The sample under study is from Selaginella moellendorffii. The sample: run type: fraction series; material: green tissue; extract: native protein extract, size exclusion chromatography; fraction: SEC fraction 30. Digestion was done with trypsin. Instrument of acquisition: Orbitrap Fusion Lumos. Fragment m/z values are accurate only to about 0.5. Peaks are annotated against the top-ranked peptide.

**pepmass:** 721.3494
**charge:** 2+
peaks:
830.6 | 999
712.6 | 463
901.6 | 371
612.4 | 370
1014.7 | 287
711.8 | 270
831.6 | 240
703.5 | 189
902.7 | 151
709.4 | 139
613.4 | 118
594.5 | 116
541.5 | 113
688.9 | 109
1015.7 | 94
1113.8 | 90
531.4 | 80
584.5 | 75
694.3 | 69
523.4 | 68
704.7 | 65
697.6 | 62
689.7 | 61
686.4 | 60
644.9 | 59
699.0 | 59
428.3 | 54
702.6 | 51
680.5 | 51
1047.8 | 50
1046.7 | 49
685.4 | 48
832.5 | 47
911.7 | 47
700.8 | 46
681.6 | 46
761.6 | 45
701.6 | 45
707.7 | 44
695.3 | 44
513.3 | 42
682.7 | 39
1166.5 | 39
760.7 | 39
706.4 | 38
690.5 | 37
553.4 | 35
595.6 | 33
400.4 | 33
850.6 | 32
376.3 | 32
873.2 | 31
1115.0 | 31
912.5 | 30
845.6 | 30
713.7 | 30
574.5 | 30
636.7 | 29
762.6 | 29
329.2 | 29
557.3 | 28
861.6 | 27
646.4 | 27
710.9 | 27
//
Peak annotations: 830.6 -> y8 | 712.6 -> p-H2O^2+ | 901.6 -> y9 | 612.4 -> b7 | 1014.7 -> y10 | 831.6 -> y8 M+1 | 902.7 -> y9 M+1 | 613.4 -> b7 M+1 | 594.5 -> b7-H2O | 541.5 -> b6 | 1015.7 -> y10 M+1 | 1113.8 -> y11 | 531.4 -> y5 | 584.5 -> a7 | 523.4 -> b6-H2O | 428.3 -> b5 | 911.7 -> b10 | 595.6 -> b7-H2O M+1 | 400.4 -> a5 | 912.5 -> b10 M+1 | 646.4 -> y6
Putative peptide: GDGVVLAPSDPSDGR (confidence 99%)
PTMs: none | Precursor error: -0.2 ppm | Matched intensity: 62% | Bonds covered: 6 of 14 | From protein: Ricin B lectin domain-containing protein (SELMODRAFT_270761, D8RDR6) | Residues: 201-215 | Stretches of unproven order: G1-V4, P8-S9, P11-R15